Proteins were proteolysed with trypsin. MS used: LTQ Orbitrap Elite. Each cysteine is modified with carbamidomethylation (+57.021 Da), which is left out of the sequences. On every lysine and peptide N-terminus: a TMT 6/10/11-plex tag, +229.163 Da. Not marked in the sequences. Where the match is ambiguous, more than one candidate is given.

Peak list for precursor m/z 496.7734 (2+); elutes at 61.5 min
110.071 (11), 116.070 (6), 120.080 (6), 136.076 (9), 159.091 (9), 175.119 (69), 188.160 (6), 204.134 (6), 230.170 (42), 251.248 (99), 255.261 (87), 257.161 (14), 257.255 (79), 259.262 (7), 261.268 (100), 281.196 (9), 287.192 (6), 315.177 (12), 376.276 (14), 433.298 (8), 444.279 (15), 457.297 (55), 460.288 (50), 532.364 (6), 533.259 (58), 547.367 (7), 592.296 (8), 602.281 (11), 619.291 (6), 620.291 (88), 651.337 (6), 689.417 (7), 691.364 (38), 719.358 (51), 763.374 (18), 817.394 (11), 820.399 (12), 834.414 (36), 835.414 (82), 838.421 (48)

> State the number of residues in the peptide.
Residue count: 7.

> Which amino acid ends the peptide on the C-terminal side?
R = arginine.

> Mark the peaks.
175.119 → y1
460.288 → y4
287.192 → b1
533.259 → b3
620.291 → b4
719.358 → b5
257.161 → y2-17
602.281 → b4-18
592.296 → a4
691.364 → a5
230.170 → whole tag

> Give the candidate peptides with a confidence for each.
GMDSVVR
Match confidence: 0.95
Also possible: none

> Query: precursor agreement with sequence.
The calculated value is m/z 496.7735, and the resulting error is -0.1 ppm.

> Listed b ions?
b1, b3, b4 and b5.

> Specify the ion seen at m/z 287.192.
The signal at m/z 287.192 is annotated b1: the first residue (G), charge 1+.

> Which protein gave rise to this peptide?
isocitrate dehydrogenase (NADP(+)) (MGAL_10B082744, A0A8B6C864), residues 406 to 412.